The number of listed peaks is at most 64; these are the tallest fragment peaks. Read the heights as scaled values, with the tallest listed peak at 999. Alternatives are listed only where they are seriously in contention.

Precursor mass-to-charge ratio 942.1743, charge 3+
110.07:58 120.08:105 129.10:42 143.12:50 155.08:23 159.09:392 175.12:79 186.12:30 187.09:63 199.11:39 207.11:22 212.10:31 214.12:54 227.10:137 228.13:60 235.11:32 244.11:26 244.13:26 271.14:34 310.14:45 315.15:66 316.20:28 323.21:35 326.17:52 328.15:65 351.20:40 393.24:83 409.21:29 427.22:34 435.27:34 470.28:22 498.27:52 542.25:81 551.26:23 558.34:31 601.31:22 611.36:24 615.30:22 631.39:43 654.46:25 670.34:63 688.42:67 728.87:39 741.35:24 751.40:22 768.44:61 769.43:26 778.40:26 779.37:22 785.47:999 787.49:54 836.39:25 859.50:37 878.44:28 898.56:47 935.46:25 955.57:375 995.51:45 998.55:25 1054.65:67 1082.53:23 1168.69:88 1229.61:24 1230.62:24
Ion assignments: [(175.12, "y1 +R"), (435.27, "y3 +FI"), (631.39, "y5 +PV"), (316.20, "y5^2+"), (688.42, "y6 +G"), (785.47, "y7 +P"), (393.24, "y7^2+"), (955.57, "y9 +GI"), (1054.65, "y10 +V"), (1168.69, "y11 +N"), (315.15, "b3 +AGW"), (741.35, "b7"), (768.44, "y7-NH3"), (155.08, "internal PG"), (186.12, "internal NV-CO"), (199.11, "internal PE-CO"), (207.11, "internal SF-CO"), (214.12, "internal NV"), (227.10, "internal PE"), (228.13, "internal LN"), (235.11, "internal SF"), (244.11, "internal GW"), (244.13, "internal DK"), (271.14, "internal NVG"), (310.14, "internal PET-H2O"), (326.17, "internal PEV"), (328.15, "internal PET"), (351.20, "internal PGPV"), (498.27, "internal PGPVF"), (542.25, "internal PETVD"), (611.36, "internal PGPVFI"), (670.34, "internal PETVDK"), (120.08, "imm(F)"), (159.09, "imm(W)")]
Sequence: AGWPETVDKPEVSFLNVGIPGPVFIR
Match probability: 90%
Other candidates: none in contention
PTMs: none
Formula: C133H202N32O36
Calculated mass: 2823.4960 Da
Mass error: +1.8 ppm
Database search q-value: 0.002
Observed mass: 2823.501 Da
Termini: one end was not made by the enzyme
Order not fixed by the main ion series: A1-W3, P4-V7, D8-L15, G18-I19, P22-V23, F24-I25

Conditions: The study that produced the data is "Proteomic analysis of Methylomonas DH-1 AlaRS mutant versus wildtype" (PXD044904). Species sampled: Methylomonas sp. Sample conditions: strain: DH-1; material: cells; medium: nitrate mineral salts medium with 20% methane. Enzyme used for proteolysis: trypsin. Mass spectrometer: Q Exactive Plus. Fragmentation method: HCD.